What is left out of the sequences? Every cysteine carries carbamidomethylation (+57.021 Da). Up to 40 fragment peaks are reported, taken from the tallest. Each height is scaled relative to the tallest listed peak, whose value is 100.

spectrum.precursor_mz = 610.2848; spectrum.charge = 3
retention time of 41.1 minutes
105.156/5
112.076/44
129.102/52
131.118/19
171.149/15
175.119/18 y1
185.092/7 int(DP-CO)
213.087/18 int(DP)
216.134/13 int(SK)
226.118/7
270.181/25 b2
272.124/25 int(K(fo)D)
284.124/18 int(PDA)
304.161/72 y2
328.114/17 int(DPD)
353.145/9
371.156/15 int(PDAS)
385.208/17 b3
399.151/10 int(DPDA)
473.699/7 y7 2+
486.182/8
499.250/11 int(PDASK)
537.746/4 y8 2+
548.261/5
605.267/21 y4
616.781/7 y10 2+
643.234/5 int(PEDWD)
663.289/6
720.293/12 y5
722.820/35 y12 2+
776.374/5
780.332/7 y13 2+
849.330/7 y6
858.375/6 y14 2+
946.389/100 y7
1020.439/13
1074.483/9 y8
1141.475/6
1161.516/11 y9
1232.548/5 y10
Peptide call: IK(fo)DPDASKPEDWDER (tentative); (fo)-IKDPDASKPEDWDER (speculative)
These differ only in where the modification sits.
Precursor neutral mass: 1827.833 Da

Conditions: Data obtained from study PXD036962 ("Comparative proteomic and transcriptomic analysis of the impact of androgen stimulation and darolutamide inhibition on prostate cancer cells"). The sample under study is from Homo sapiens. Sample details: strain: VCaP; material: prostate cancer cell line. Proteolytic enzyme: trypsin. Run on Q Exactive Plus, fragmented with HCD.